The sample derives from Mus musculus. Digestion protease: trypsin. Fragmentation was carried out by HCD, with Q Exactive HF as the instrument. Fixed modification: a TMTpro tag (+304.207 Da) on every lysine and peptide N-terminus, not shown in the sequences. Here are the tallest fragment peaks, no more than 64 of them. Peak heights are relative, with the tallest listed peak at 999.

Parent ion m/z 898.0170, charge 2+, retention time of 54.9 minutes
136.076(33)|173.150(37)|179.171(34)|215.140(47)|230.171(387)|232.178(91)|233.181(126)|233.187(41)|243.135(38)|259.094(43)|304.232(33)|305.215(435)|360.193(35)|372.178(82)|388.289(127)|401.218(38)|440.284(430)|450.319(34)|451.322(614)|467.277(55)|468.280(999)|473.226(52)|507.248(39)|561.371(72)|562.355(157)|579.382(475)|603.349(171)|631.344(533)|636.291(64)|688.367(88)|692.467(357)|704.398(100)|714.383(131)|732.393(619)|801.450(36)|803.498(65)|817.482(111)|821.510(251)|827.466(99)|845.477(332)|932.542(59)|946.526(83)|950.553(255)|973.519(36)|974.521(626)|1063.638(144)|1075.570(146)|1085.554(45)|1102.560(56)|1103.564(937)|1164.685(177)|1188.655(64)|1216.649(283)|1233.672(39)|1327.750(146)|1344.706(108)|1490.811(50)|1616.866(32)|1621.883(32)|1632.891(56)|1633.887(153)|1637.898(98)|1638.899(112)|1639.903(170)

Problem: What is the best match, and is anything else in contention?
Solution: YYTLEEIQK
How sure: 0.99

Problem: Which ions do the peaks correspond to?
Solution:
  451.322 y1
  579.382 y2
  692.467 y3
  821.510 y4
  950.553 y5
  1063.638 y6
  1164.685 y7
  1327.750 y8
  468.280 b1
  631.344 b2
  732.393 b3
  845.477 b4
  974.521 b5
  1103.564 b6
  1216.649 b7
  1344.706 b8
  561.371 y2-H2O
  562.355 y2-NH3
  803.498 y4-H2O
  932.542 y5-H2O
  714.383 b3-H2O
  827.466 b4-H2O
  1085.554 b6-H2O
  440.284 a1
  603.349 a2
  704.398 a3
  817.482 a4
  946.526 a5
  1075.570 a6
  1188.655 a7
  215.140 TL internal
  243.135 LE internal
  259.094 EE internal
  372.178 LEE internal
  473.226 TLEE internal
  507.248 YTLE internal
  136.076 imm. Y
  305.215 cleaved tag

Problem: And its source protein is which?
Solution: Cytochrome b5 (Cyb5a, P56395), residues 11 to 19.

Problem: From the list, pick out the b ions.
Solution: b1, b2, b3, b4, b5, b6, b7 and b8.

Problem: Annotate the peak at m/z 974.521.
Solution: The peak at m/z 974.521 is the ion b5, which here means the first 5 residues (YYTLE), charge 1+.

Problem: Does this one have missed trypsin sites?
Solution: No.